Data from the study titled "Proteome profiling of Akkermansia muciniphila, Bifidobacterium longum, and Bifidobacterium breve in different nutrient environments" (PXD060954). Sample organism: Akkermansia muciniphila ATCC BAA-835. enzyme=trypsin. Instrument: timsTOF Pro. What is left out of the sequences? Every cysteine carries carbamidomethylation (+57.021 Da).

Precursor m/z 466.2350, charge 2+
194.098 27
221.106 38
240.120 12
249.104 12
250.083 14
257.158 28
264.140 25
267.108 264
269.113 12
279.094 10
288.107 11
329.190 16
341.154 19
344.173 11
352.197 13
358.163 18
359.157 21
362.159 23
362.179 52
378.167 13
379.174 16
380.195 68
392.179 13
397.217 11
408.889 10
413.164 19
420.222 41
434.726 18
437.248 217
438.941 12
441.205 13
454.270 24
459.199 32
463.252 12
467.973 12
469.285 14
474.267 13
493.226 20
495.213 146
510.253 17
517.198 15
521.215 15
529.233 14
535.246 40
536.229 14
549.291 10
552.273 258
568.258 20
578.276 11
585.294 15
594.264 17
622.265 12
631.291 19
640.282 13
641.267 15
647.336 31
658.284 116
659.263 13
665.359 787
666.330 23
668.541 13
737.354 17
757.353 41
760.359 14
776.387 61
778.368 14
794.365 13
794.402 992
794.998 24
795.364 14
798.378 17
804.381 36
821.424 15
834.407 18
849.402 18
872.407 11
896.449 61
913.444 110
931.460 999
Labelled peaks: y3 +YVR (437.248), y4 +D (552.273), y5 +I (665.359), y6 +E (794.402), b2 +HE (267.108), b3 +I (380.195), b4 +D (495.213), b5 +Y (658.284), b6 +V (757.353), b6^2 (379.174), y2-NH3 (257.158), y3-NH3 (420.222), y4-NH3 (535.246), y6-H2O (776.387), b3-H2O (362.179), b5-H2O (640.282), a3 (352.197), prec (931.460), DY internal (279.094), EID internal (358.163), DYV internal (378.167), IDY internal (392.179)
Candidate: HEIDYVR (confidence 99%)
Calculated mass: 930.4559 Da | Error: -0.5 ppm | Cleavages seen: 6 of 6 | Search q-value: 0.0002 | From protein: Thioesterase superfamily protein (Amuc_0568, B2UPC8) | Protein's organism: Akkermansia muciniphila